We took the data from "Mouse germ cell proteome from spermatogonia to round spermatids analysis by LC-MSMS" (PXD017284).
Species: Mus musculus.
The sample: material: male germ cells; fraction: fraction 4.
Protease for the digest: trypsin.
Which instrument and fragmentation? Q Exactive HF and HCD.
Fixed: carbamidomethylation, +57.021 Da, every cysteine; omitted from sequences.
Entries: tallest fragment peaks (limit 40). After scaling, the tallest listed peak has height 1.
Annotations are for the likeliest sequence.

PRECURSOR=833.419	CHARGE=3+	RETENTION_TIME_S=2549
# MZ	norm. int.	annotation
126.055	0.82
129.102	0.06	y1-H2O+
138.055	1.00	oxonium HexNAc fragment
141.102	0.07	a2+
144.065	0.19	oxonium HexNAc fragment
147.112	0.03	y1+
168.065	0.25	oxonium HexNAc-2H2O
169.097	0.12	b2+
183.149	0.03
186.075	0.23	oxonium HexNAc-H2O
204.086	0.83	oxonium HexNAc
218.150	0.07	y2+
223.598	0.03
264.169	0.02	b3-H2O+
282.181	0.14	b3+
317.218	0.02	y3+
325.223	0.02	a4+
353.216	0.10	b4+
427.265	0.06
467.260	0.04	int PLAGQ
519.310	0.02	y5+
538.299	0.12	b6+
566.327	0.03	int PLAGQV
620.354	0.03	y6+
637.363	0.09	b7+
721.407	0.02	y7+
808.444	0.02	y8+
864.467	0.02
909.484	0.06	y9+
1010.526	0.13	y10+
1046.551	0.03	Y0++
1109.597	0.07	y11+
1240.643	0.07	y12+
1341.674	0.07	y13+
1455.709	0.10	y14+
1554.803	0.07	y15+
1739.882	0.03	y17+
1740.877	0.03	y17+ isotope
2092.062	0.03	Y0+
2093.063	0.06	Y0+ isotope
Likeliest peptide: APLAGQVNTMVTTSTTTTVAK with O-linked sugar of composition HexNAc2 (+406.159 Da); the site is not settled
Confidence: 0.90
Alternatives: none in contention
Observed mass: 2497.235 Da